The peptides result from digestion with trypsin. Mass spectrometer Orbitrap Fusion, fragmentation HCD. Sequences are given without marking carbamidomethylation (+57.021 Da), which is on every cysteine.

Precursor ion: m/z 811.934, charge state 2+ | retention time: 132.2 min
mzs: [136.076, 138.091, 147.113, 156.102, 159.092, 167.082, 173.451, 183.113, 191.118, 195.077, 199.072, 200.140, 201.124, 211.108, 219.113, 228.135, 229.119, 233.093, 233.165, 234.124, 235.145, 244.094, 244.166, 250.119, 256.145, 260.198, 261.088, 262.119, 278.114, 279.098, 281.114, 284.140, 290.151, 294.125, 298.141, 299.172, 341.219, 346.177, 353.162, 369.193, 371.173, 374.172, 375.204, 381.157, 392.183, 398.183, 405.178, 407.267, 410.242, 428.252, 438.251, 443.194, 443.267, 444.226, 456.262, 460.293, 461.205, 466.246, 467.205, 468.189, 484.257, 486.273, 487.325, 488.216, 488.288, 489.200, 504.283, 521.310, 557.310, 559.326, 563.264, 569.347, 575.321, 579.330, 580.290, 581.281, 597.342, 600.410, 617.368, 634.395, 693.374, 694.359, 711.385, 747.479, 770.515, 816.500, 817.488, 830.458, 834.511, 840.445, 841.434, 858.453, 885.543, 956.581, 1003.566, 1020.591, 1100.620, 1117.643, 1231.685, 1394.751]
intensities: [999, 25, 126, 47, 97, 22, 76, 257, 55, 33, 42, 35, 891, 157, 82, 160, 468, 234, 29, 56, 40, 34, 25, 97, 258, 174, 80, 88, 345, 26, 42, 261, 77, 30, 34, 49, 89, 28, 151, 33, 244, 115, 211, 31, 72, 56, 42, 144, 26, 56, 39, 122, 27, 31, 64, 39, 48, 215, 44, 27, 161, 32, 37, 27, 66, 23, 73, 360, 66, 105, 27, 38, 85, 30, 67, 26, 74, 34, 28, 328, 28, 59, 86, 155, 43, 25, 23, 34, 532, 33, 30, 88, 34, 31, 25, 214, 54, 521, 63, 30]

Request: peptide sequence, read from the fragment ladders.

The precursor ion at m/z 811.934 carries charge 2+, so its neutral mass is 1621.853 Da.

y series, C-terminal residue first, counted from water plus a proton (19.018):
y1 147.113: +128.095 = K
y2 260.198: +113.085 = L/I
y3 407.267: +147.069 = F
y4 521.310: +114.043 = N
y5 634.395: +113.085 = L/I
y6 747.479: +113.084 = L/I
y7 834.511: +87.032 = S
y8 1020.591: +186.080 = W
y9 1117.643: +97.052 = P
y10 1231.685: +114.042 = N
y11 1394.751: +163.066 = Y
How far from the last y ion to MH+? 228.11 = perhaps D + L/I, or E + V, or M + P (order unknown)

b ladder (N-terminus first), start = proton (1.007):
b2 229.119: +228.112 = perhaps D + L/I, or E + V, or M + P (order unknown)
b3 392.183: +163.064 = Y

Result: [228.112 Da]YNPWSLLNFLK, incomplete where a mass is shown. Each L may be isoleucine.

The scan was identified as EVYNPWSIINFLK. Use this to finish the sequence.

- EV: calculated 228.111, observed 228.112
Peptide mass: 1621.850 Da (calculated).

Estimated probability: 99%
Peak annotations: imm(Y) = 136.076 | a2+ = 201.124 | y7+ = 834.511 | y9+ = 1117.643 | b2+ = 229.119 | y4+ = 521.310 | internal YN = 278.114 | y5+ = 634.395 | internal PW = 284.140 | internal PW-CO = 256.145 | internal PWS = 371.173 | y8+ = 1020.591 | internal INF = 375.204 | y2+ = 260.198 | internal PWSI = 484.257 | internal IN = 228.135 | b2-H2O+ = 211.108 | y6+ = 747.479 | internal PWS-H2O = 353.162 | y3+ = 407.267 | y1+ = 147.113 | b3-H2O+ = 374.172 | y9++ = 559.326 | internal YN-CO = 250.119 | imm(W) = 159.092 | internal IIN = 341.219 | internal NF = 262.119 | internal PWSIIN = 711.385 | internal PWSII = 597.342 | y4-NH3+ = 504.283 | b3+ = 392.183 | internal IINF = 488.288 | y10+ = 1231.685 | internal NF-CO = 234.124 | internal NPW = 398.183 | internal SIIN = 428.252 | y9-NH3+ = 1100.620 | internal IN-CO = 200.140 | y11+ = 1394.751 | y5-NH3+ = 617.368 | b4-H2O+ = 488.216 | y7-H2O+ = 816.500 | y8-NH3+ = 1003.566 | y7-NH3+ = 817.488 | b4-NH3+ = 489.200